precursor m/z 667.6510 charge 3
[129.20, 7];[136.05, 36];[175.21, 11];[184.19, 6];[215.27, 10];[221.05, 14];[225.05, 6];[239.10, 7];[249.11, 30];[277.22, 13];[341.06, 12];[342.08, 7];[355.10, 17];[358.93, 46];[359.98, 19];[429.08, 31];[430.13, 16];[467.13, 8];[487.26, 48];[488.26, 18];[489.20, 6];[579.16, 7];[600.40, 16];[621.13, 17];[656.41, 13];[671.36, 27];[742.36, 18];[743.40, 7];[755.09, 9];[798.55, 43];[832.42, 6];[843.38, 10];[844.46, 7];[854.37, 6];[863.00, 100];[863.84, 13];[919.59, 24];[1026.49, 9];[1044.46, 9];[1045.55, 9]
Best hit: YLESVRPLMNDSEYER, probability 99%
PTMs: none
Elemental formula: C86H133N23O30S
Calculated mass: 1999.9309 Da
Error: +0.1 ppm
Explained intensity: 39%
Bond coverage: 5 of 15
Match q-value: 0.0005
Taxon: Danio rerio
Neutral mass: 1999.931 Da
Order taken from the database: E3-S4, V5-E13, Y14-E15
Explained peaks: 175.21 -> y1+, 467.13 -> y3+, 755.09 -> y12++, 863.00 -> y14++, 919.59 -> y15++, 277.22 -> b2+, 1026.49 -> y8-NH3+, 249.11 -> a2+, 798.55 -> y13++ or y6+, 136.05 -> immonium Y

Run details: The sample was obtained from Danio rerio. The sample: material: extracellular vesicles. The proteins had been digested by trypsin. Note that the data were acquired on LTQ Orbitrap with HCD fragmentation. The fragment scans are low resolution (about ±0.5 m/z).